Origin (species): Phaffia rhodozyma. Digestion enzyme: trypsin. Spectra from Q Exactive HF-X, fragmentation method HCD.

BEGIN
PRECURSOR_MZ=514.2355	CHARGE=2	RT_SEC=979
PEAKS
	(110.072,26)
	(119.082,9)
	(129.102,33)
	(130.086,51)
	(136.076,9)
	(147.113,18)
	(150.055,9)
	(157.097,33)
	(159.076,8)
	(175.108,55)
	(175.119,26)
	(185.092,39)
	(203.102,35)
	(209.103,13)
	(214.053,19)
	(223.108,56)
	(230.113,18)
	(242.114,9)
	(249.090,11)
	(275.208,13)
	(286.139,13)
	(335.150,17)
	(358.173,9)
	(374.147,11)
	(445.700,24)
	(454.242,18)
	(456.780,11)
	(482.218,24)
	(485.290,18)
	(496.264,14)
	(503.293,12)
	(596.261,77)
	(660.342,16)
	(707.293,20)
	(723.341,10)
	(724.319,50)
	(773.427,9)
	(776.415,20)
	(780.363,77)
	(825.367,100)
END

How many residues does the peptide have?
8 residues in total.

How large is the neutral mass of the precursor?
Result 1026.456 Da; calc: (m/z − 1.00728) × 2.

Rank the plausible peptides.
1. TTTQNFC[Carbamidomethyl]R: 0.99

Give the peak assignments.
825.367 y6+ | 596.261 y4+ | 175.108 a2+ | 724.319 y5+ | 185.092 b2-H2O+ | 203.102 b2+ | 175.119 y1+ | 482.218 y3+ | 707.293 y5-NH3+ | 230.113 int(TQ) | 335.150 y2+ | 286.139 b3-H2O+

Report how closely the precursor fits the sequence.
The calculated value is m/z 514.2349, and the resulting error is +1.1 ppm.